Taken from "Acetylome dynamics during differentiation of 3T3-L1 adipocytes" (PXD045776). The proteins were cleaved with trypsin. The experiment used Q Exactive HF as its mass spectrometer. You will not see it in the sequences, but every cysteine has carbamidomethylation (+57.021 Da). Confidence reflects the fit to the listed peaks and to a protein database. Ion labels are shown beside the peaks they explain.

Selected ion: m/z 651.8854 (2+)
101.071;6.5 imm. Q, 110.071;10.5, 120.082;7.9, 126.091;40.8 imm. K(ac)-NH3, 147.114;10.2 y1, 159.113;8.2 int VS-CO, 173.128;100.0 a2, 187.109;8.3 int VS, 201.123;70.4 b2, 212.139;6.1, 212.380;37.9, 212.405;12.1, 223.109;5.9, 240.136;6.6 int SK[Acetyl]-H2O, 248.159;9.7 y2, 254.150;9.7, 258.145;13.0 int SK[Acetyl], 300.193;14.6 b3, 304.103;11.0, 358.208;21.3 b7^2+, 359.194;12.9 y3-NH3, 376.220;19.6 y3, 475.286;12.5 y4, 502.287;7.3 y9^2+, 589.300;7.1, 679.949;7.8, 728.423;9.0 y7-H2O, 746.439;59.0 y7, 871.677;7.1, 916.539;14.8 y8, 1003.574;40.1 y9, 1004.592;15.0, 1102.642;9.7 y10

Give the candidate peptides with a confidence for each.
SLVSK[Acetyl]GTLVQTK
How sure: 99%
Other contenders: nothing close

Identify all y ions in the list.
y1, y2, y3, y4, y7, y8, y9 and y10.

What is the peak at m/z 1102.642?
The ion y10 accounts for m/z 1102.642: the last 10 residues (VSKGTLVQTK), charge 1+.

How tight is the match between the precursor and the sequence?
From the calculated m/z, 651.8850, an error of +0.6 ppm follows.

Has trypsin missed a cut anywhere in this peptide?
Zero.